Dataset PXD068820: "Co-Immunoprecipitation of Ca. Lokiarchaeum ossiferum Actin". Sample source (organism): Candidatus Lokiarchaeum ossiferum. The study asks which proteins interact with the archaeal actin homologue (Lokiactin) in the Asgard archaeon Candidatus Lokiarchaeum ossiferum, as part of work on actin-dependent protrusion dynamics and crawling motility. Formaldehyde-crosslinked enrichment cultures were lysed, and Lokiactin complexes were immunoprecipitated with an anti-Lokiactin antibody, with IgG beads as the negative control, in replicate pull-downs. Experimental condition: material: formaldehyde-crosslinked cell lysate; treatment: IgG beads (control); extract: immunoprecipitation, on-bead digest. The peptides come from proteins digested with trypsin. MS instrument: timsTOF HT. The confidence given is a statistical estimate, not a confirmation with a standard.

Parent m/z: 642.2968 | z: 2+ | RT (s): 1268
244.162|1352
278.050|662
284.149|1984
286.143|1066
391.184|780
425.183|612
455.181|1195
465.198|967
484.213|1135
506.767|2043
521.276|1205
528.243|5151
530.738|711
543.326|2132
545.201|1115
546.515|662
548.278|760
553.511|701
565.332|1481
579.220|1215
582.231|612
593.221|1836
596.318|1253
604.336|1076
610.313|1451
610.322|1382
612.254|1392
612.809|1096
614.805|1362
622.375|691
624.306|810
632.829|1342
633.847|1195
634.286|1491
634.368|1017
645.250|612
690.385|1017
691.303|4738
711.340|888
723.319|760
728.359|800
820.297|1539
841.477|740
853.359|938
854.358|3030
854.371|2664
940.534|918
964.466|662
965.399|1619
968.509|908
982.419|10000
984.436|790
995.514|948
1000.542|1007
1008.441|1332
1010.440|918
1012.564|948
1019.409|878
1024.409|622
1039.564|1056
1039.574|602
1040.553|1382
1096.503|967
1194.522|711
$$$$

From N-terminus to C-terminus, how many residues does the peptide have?
The peptide is 10 residues long.

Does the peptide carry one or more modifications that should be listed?
No, none to report.

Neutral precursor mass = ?
Result 1282.579 Da; calc: (m/z − 1.00728) × 2.

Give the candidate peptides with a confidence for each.
TSIQYYHDEK
Conf.: very high

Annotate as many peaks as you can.
mz,ion
391.184,y3
528.243,y4
691.303,y5
854.371,y6
982.419,y7
1008.441,b8
965.399,y7-17
545.201,int(YHDE)
579.220,int(YYHD)

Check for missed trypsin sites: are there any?
None present.

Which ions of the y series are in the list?
y3, y4, y5, y6 and y7.

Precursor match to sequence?
theoretical_mz=642.2988; error=-3.1 ppm.

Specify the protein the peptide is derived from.
DUF2785 domain-containing protein (NEF87_001916, A0ABY6HSV3), residues 128 to 137.